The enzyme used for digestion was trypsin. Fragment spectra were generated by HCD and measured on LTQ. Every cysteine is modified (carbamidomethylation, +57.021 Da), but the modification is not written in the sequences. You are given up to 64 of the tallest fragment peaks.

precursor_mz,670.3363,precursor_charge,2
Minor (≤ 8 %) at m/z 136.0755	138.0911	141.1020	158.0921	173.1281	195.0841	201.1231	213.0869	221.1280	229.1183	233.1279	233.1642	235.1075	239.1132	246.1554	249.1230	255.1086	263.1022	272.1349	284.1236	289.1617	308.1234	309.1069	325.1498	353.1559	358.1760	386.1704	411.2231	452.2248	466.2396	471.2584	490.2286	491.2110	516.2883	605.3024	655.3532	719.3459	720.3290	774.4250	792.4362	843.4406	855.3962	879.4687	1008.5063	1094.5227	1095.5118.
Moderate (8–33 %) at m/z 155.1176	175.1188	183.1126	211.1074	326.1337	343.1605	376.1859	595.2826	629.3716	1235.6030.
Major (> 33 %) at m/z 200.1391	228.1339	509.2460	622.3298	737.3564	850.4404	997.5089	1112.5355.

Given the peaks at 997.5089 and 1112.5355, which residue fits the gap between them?
Difference 115.0266, in line with aspartate (D) (residue mass 115.0269).

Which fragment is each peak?
175.1188: y1
289.1617: y2
452.2248: y3
509.2460: y4
622.3298: y5
737.3564: y6
850.4404: y7
997.5089: y8
1112.5355: y9
228.1339: b2
343.1605: b3
490.2286: b4
158.0921: y1-NH3
272.1349: y2-NH3
605.3024: y5-NH3
719.3459: y6-H2O
720.3290: y6-NH3
1094.5227: y9-H2O
1095.5118: y9-NH3
211.1074: b2-NH3
325.1498: b3-H2O
326.1337: b3-NH3
200.1391: a2
201.1231: internal LD-CO
229.1183: internal LD
235.1075: internal DF-CO
263.1022: internal DF
376.1859: internal LDF
491.2110: internal DFLD
136.0755: Imm-Y

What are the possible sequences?
#1 NLDFLDLGYNR [0.99]